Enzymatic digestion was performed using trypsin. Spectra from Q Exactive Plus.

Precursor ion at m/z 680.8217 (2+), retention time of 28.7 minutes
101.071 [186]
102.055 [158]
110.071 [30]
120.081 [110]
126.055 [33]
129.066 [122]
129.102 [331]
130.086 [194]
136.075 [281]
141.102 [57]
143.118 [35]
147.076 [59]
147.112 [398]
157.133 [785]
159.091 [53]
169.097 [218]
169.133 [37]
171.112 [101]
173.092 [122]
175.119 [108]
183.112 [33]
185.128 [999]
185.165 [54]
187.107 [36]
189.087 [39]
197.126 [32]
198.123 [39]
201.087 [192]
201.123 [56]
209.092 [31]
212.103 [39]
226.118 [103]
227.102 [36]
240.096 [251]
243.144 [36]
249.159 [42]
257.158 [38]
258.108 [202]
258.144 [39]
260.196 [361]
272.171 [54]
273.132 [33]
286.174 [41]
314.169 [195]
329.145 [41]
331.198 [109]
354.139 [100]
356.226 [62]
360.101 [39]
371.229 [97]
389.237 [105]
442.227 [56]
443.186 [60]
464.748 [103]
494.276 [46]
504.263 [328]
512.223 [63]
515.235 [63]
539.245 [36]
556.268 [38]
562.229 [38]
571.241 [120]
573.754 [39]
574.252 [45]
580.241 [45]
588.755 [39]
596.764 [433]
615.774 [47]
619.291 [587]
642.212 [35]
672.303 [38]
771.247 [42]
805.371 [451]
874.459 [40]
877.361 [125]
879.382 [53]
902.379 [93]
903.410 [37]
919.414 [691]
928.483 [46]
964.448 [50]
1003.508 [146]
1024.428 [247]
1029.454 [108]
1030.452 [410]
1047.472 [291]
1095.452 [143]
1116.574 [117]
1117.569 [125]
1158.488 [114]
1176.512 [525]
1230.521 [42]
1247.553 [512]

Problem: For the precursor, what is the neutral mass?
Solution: In daltons, 1359.629, from (m/z − 1.00728) × 2.

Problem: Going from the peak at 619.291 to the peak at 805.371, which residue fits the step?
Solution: A difference of 186.080 is observed; it matches tryptophan (W), residue mass 186.079.

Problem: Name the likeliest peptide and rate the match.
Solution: IAEQNWDN[Deamidated]ELK (confidence 99%)

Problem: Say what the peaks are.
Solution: 147.112 is y1, 260.196 is y2, 389.237 is y3, 504.263 is y4, 619.291 is y5, 805.371 is y6, 919.414 is y7, 1047.472 is y8, 1176.512 is y9, 588.755 is y9++, 1247.553 is y10, 185.128 is b2, 314.169 is b3, 442.227 is b4, 556.268 is b5, 129.102 is y1-H2O, 130.086 is y1-NH3, 371.229 is y3-H2O, 902.379 is y7-NH3, 1029.454 is y8-H2O, 1030.452 is y8-NH3, 515.235 is y8-H2O++, 580.241 is y9-NH3++, 1230.521 is y10-NH3, 539.245 is b5-NH3, 157.133 is a2, 286.174 is a3, 672.303 is precursor-NH3++, 173.092 is internal AE-CO, 201.087 is internal AE, 240.096 is internal EQ-H2O, 258.108 is internal EQ, 329.145 is internal AEQ, 360.101 is internal DN[Deamidated]E, 443.186 is internal AEQN, 101.071 is imm Q, 102.055 is imm E, 159.091 is imm W

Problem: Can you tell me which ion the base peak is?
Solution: At m/z 185.128 the ion is b2, which denotes the first 2 residues (IA), charge 1+.

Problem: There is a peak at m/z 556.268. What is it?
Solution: m/z 556.268 is assigned as b5, that is, the first 5 residues (IAEQN), charge 1+.